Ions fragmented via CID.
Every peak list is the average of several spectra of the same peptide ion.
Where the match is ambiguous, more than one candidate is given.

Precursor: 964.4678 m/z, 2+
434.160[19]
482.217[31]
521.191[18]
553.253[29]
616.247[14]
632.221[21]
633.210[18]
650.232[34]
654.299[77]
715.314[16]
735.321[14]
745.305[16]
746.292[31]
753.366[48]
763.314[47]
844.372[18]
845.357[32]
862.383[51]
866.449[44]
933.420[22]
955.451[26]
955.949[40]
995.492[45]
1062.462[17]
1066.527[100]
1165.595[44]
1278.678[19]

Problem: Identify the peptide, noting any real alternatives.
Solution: FDGNSELVAELVTAN[Deamidated]GYK
Conf.: 99%

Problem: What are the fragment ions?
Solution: 482.217: y(4), 553.253: y(5), 654.299: y(6), 753.366: y(7), 866.449: y(8), 995.492: y(9), 1066.527: y(10), 1165.595: y(11), 1278.678: y(12), 434.160: b(4), 521.191: b(5), 650.232: b(6), 763.314: b(7), 862.383: b(8), 933.420: b(9), 1062.462: b(10), 632.221: b(6)-H2O, 633.210: b(6)-NH3, 745.305: b(7)-H2O, 746.292: b(7)-NH3, 844.372: b(8)-H2O, 845.357: b(8)-NH3, 735.321: a(7), 955.451: p-H2O^2+, 955.949: p-NH3^2+

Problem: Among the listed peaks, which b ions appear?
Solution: b4, b5, b6, b7, b8, b9 and b10.

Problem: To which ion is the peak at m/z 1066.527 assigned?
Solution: The ion y(10) gives the peak at m/z 1066.527; it corresponds to the last 10 residues (AELVTANGYK), charge 1+.